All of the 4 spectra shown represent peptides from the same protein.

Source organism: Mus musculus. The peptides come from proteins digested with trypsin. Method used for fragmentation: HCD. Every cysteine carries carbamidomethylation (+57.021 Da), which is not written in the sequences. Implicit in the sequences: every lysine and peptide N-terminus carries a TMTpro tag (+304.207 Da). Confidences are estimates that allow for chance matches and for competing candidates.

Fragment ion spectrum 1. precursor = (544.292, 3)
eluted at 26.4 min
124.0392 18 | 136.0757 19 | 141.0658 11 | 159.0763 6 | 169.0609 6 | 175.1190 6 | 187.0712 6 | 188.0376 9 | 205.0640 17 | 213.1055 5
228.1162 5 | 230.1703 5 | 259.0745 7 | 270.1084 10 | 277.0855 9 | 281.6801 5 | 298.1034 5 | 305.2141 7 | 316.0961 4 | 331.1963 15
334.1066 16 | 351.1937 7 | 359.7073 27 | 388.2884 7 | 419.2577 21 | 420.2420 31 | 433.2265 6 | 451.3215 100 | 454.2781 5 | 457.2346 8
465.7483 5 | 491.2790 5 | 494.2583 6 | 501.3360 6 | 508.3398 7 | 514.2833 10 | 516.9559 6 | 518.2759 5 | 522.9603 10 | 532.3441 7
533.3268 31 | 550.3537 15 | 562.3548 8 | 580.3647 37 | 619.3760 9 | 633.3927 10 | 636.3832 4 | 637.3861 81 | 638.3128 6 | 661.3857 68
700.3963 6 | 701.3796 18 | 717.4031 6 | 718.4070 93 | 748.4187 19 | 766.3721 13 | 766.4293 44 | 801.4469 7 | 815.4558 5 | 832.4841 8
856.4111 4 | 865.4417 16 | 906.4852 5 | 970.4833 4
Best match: DLQGM(+15.99)EGEK (confidence 99%)
Peak assignments:
y1 451.32
b4 718.41
y3 637.39
b3 661.39
y4 766.43
y2 580.36
b1 420.24
b2 533.33
y4-H2O 748.42
b4-NH3 701.38
internal-GM(+15.99) 205.06
internal-GM(+15.99)E 334.11
b5 865.44
prec-CH4SO(3+) 522.96
a3 633.39
internal-M(+15.99)E 277.09
y3-H2O 619.38
y2-H2O 562.35
y5(2+) 457.23
b5-CH4SO 801.45
internal-M(+15.99)E-H2O 259.07
intact tag 305.21
internal-EG-H2O 169.06
internal-EG 187.07
b4-H2O 700.40
internal-EG-CO 159.08
y2-H2O(2+) 281.68
y6-CH4SO 906.49
internal-GM(+15.99)E-H2O 316.10
y6 970.48

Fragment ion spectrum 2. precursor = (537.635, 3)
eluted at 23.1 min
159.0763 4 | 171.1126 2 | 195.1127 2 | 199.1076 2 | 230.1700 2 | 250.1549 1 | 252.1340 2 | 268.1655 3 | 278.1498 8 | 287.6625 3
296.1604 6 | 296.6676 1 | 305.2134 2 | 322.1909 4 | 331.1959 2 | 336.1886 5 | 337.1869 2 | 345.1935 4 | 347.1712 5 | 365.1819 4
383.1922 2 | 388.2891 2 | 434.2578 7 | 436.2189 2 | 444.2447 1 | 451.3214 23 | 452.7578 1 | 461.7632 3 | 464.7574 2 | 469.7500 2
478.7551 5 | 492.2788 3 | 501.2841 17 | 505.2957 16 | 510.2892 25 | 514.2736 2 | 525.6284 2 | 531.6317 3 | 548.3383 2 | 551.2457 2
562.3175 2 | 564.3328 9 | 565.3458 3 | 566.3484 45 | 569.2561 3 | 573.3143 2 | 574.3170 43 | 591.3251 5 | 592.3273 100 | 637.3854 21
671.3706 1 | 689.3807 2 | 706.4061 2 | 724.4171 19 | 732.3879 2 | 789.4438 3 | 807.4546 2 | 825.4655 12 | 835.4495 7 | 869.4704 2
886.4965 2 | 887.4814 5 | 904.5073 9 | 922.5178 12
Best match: EASPPTSADK (confidence 99%)
Peak assignments:
b3 592.33
y2 566.35
b3-H2O 574.32
y7(2+) 510.29
y1 451.32
y3 637.39
y4 724.42
y7-H2O(2+) 501.28
b2 505.30
y6 922.52
y5 825.47
y6-H2O 904.51
a3 564.33
internal-PPT-H2O 278.15
b1 434.26
internal-PPT 296.16
b6 887.48
internal-AS 159.08
internal-PPTSAD 569.26
y6(2+) 461.76
prec-H2O(3+) 531.63
intact tag 305.21
y4-H2O 706.41
internal-SPPT 383.19
b6-H2O 869.47
internal-PT-CO 171.11
internal-PT 199.11
y5-H2O 807.45
internal-PP 195.11
b4 689.38
y2-H2O 548.34
y6-H2O(2+) 452.76
b4-H2O 671.37

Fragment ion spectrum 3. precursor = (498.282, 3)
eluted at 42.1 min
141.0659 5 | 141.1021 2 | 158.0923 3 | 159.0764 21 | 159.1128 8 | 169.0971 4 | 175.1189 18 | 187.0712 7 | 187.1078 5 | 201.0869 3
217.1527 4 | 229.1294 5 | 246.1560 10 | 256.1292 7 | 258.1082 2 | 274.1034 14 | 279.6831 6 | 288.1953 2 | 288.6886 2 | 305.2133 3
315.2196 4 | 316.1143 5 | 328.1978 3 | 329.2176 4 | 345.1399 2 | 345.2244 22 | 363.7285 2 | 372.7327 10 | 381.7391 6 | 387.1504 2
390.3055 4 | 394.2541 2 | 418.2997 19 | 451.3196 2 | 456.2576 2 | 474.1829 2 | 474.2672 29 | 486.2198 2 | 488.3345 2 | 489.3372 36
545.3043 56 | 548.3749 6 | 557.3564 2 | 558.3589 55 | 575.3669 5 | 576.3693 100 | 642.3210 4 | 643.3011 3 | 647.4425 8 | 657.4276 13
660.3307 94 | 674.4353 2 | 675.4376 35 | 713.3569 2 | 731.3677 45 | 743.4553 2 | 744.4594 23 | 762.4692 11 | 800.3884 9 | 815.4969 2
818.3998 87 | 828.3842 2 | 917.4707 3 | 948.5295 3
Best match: LASVSADAEVAR (confidence 99%)
Peak assignments:
b3 576.37
y6 660.33
y8 818.40
y5 545.30
b3-H2O 558.36
y7 731.37
b2 489.34
b4 675.44
y4 474.27
b5-H2O 744.46
y3 345.22
internal-AS 159.08
b1 418.30
y1 175.12
internal-SAD 274.10
b4-H2O 657.43
b5 762.47
y2 246.16
y8-H2O 800.39
internal-SV-CO 159.11
a4 647.44
internal-AD 187.07
a3 548.37
internal-SV 187.11
internal-DAE 316.11
internal-AS-H2O 141.07
y2-NH3 229.13
internal-SV-H2O 169.10
a1 390.31
y6-H2O 642.32
y1-NH3 158.09
b7 948.53
y9 917.47
internal-AE 201.09
intact tag 305.21
y6-NH3 643.30
y3-NH3 328.20
y4-H2O 456.26
y7-H2O 713.36
b6-H2O 815.50
internal-SADA 345.14
internal-ADA 258.11
internal-ADAE 387.15

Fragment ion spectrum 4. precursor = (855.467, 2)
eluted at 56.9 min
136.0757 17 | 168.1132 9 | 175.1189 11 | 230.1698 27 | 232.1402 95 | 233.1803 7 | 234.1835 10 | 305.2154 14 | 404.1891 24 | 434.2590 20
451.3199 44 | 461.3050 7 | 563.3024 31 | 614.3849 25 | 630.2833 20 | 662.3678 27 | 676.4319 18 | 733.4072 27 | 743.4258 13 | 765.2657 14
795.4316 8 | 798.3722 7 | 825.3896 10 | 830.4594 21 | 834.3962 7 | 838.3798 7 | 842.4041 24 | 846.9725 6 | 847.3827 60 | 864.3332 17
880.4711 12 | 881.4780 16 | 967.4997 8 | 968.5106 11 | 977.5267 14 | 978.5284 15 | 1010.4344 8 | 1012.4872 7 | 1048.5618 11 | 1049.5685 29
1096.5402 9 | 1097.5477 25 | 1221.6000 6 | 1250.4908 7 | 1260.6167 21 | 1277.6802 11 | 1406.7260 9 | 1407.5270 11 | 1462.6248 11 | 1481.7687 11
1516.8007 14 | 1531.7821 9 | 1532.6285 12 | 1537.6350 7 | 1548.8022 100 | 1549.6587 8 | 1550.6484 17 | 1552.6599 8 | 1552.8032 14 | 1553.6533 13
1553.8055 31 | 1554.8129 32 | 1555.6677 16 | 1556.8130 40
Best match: EEVAFSEYK (confidence 99%)
Peak assignments:
y1 451.32
b2 563.30
b3 662.37
b4 733.41
y2 614.38
y4 830.46
b1 434.26
imm(Y) 136.08
y5 M+1 978.53
intact tag 305.22
y5 977.53
y3 743.43
b5 880.47
y6 1048.56
b7 1096.54
b6 967.50

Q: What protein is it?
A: Microtubule-associated protein 2 (Map2, P20357).